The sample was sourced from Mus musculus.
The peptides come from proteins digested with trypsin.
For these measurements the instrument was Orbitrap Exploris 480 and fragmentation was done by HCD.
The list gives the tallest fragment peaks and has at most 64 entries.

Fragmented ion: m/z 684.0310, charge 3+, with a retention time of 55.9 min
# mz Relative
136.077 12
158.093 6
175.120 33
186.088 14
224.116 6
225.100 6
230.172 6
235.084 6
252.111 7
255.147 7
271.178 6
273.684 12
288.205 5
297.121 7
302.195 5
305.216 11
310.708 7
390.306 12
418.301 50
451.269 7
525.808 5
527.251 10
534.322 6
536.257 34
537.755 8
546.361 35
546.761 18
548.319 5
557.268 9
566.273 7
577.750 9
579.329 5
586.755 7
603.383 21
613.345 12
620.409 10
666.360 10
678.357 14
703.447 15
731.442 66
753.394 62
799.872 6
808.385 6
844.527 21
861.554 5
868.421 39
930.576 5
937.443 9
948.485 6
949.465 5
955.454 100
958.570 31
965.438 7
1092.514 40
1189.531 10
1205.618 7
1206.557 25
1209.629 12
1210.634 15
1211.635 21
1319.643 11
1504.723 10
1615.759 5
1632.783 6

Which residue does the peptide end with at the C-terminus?
It is arginine (R).

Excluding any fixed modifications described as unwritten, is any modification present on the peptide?
Yes, the peptide has a TMTpro tag on the N-terminus.

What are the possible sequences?
(+304.21)-IQGQLNHSDSSQYIR
Probability: 99%

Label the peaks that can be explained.
175.120 = y1; 288.205 = y2; 451.269 = y3; 579.329 = y4; 666.360 = y5; 753.394 = y6; 868.421 = y7; 955.454 = y8; 1092.514 = y9; 546.761 = y9++; 1206.557 = y10; 1319.643 = y11; 1504.723 = y13; 1632.783 = y14; 418.301 = b1; 546.361 = b2; 603.383 = b3; 731.442 = b4; 844.527 = b5; 958.570 = b6; 548.319 = b7++; 158.093 = y1-NH3; 271.178 = y2-NH3; 937.443 = y8-H2O; 537.755 = y9-H2O++; 1189.531 = y10-NH3; 1615.759 = y14-NH3; 808.385 = y14-NH3++; 390.306 = a1; 703.447 = a4; 930.576 = a6; 678.357 = precursor-NH3+++; 186.088 = internal QG; 224.116 = internal NH-CO; 225.100 = internal HS; 252.111 = internal NH; 136.077 = Y immonium; 305.216 = cleaved tag

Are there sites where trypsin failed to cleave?
There are none.

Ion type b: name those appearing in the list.
b1, b2, b3, b4, b5, b6 and b7.